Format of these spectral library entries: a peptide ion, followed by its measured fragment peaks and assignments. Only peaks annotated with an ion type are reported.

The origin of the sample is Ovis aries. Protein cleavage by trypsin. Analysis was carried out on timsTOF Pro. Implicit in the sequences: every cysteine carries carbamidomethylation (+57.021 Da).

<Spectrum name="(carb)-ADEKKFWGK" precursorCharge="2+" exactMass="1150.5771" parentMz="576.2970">
<mz>230.0775 388.7311 390.2182 397.2391 452.7542 461.7643 487.2170 519.2706 537.2820 567.7847 648.3463 665.3795 762.3806 793.4636</mz>
<rel_int>10 10 32 19 38 54 21 62 100 64 20 52 19 30</rel_int>
<label>"b2" "y6-NH3²⁺" "y3" "y6²⁺" "y7-H2O²⁺" "y7²⁺" "b4" "y8²⁺" "y4" "precursor-NH3²⁺" "y5-NH3" "y5" "b6" "y6"</label>
</Spectrum>
Chance of being right: 0.85